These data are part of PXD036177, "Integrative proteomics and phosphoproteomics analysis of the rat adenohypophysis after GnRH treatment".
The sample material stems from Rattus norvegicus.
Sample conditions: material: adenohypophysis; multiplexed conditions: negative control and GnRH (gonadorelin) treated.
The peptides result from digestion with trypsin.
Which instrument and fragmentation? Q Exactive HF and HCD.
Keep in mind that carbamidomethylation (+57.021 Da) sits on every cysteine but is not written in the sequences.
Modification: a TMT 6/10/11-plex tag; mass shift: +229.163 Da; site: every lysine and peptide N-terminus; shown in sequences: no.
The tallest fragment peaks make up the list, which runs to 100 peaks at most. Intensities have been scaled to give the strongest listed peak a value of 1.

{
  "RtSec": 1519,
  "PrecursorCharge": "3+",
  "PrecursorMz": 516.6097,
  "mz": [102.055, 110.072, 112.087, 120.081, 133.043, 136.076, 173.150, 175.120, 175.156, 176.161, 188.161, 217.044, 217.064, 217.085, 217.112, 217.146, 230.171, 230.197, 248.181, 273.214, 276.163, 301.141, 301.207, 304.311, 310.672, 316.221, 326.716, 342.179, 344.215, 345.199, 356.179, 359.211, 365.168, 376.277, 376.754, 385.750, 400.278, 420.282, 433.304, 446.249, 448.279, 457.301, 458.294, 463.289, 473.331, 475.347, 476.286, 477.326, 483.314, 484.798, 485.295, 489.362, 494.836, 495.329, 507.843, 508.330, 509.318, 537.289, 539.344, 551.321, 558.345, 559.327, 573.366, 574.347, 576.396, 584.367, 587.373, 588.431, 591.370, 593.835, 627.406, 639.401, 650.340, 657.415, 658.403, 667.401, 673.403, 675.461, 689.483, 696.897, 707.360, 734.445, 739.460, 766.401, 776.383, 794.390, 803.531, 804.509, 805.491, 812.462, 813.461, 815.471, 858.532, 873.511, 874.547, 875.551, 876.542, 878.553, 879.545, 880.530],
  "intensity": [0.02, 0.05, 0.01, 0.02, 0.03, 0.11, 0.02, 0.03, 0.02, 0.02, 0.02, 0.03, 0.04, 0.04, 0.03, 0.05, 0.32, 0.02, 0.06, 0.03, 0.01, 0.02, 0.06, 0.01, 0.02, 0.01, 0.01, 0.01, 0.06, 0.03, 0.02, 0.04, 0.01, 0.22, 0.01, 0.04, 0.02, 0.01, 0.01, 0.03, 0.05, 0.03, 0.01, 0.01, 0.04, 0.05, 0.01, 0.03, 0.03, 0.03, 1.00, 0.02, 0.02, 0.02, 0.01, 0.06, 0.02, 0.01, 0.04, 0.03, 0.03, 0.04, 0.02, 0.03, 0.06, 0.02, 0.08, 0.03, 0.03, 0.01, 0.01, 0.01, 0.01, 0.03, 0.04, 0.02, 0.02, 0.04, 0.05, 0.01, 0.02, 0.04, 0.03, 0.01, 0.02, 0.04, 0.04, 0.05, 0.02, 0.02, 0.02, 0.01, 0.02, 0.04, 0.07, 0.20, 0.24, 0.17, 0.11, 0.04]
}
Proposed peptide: EFSGGSYNTK
Reliability: 0.90
Monoisotopic mass: 1546.8033 Da
Error: +2.6 ppm
Explained intensity: 19%
Bond coverage: 7 of 9
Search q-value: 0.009
Species: Rattus norvegicus
Observed mass: 1546.807 Da
Fragment matches: 376.277 [y1], 477.326 [y2], 591.370 [y3], 359.211 [b1], 650.340 [b4], 707.360 [b5], 794.390 [b6], 573.366 [y3-H2O], 574.347 [y3-NH3], 776.383 [b6-H2O], 766.401 [a6], 102.055 [imm(E)], 120.081 [imm(F)], 136.076 [imm(Y)], 230.171 [whole tag]